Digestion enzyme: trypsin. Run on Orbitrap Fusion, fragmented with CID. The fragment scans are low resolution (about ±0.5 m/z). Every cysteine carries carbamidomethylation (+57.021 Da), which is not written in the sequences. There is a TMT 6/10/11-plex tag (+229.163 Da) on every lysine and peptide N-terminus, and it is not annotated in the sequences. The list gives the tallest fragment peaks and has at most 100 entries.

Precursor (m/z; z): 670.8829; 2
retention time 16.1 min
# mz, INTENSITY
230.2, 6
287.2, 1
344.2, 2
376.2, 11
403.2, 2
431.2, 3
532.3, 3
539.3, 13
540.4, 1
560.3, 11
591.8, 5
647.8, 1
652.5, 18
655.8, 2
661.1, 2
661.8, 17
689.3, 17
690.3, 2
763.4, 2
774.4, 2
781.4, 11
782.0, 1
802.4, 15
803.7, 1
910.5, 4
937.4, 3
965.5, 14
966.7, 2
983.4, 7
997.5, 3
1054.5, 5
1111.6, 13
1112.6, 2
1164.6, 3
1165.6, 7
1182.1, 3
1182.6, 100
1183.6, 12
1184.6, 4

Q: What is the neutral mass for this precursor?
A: 1339.751 Da, the result of (m/z minus 1.00728) times 2.

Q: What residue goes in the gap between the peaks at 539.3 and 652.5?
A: The separation is 113.2, consistent with leucine or isoleucine (L/I) at residue mass 113.1.

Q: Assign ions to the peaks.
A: 287.2 (b1), 344.2 (b2), 376.2 (y1), 403.2 (a3), 431.2 (b3), 532.3 (a4), 539.3 (y2), 540.4 (y2 isotope), 560.3 (b4), 652.5 (y3), 661.8 (p-H2O^2), 689.3 (b5), 690.3 (b5 isotope), 763.4 (y4-H2O), 774.4 (a6), 781.4 (y4), 802.4 (b6), 910.5 (y5), 937.4 (a7), 965.5 (b7), 966.7 (b7 isotope), 997.5 (y6), 1054.5 (y7)

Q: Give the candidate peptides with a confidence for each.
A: GGSEELYK (confidence 0.99)

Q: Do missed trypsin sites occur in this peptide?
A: None were missed.

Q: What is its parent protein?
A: Serine hydroxymethyltransferase (glyA, Q8XA55), residues 243 to 250.

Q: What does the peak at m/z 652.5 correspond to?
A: Peak m/z 652.5 -> y3: the last 3 residues (LYK), charge 1+.